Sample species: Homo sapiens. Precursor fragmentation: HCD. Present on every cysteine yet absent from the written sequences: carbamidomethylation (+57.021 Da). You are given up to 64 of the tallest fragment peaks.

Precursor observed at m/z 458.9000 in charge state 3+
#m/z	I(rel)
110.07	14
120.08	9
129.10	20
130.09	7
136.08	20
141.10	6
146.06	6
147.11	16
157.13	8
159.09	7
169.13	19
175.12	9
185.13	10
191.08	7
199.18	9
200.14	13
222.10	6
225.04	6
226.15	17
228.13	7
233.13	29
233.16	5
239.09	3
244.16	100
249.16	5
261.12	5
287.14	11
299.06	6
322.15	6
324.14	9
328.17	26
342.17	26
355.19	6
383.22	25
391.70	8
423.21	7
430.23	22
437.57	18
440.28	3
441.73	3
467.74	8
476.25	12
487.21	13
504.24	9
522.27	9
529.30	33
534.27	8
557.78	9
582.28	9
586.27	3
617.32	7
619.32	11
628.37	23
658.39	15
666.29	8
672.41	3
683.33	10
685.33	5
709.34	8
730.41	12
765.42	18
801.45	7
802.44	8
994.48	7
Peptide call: M[+15.9949]IYWHVVGEPK
Chance of being right: 0.99
Monoisotopic mass: 1373.6802 Da | Precursor mass error: -1.5 ppm | Matched intensity: 56% | Bond coverage: 8 of 10 | Protein match: Lactosylceramide 4-alpha-galactosyltransferase (A4GALT, Q9NPC4) | Location: 37-47 | Species: Homo sapiens | Observed mass: 1373.678 Da | Stretches of unproven order: M1-I2, G8-E9
What each peak is:
mz,ion
244.16,y2
529.30,y5
233.13,a2
383.22,y7(2+)
628.37,y6
430.23,y4
129.10,y1-H2O
136.08,imm(Y)
765.42,y7
437.57,parent-CH4SO(3+)
226.15,y2-H2O
147.11,y1
110.07,imm(H)
487.21,internal-YWH
476.25,y8(2+)
683.33,b5-CH4SO
557.78,y9(2+)
324.14,internal-WH
467.74,y8-NH3(2+)
130.09,y1-NH3
159.09,imm(W)
423.21,internal-WHV
355.19,y3-H2O
261.12,b2